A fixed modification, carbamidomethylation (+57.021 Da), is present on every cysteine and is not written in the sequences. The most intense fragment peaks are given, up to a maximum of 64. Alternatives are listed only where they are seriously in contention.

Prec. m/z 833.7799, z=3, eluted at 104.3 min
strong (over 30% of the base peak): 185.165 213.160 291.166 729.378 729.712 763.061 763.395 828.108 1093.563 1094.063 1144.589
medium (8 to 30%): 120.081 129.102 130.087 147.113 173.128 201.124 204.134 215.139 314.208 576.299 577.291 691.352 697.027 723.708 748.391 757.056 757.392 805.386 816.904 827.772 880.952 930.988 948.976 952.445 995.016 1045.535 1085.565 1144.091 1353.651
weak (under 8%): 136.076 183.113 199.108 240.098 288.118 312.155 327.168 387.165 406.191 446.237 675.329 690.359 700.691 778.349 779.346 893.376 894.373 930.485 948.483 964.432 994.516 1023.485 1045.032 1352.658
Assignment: VLTPTQVKNRPTSISWDGLDSGK
Estimated confidence: 0.99
Alternatives: none found
Chemical formula: C109H179N31O36; Error: +2.0 ppm
Peak identities: 147.113: y1, 204.134: y2, 291.166: y3, 406.191: y4, 576.299: y6, 964.432: y9, 816.904: y15^2+, 880.952: y16^2+, 930.485: y17^2+, 994.516: y18^2+, 1045.032: y19^2+, 1093.563: y20^2+, 729.378: y20^3+, 1144.091: y21^2+, 763.061: y21^3+, 213.160: b2, 314.208: b3, 129.102: y1-18, 130.087: y1-17, 185.165: a2, 827.772: p-18^3+, 828.108: p-17^3+, 327.168: int PTQ, 729.712: y20^3+ isotope, 763.395: y21^3+ isotope, 930.988: y17^2+ isotope, 995.016: y18^2+ isotope, 1045.535: y19^2+ isotope, 1094.063: y20^2+ isotope, 1144.589: y21^2+ isotope

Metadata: Taxon: Homo sapiens. Experimental condition: method: Q Exactive, LC-MS/MS. Proteins were cut into peptides with trypsin. The fragmentation method was HCD.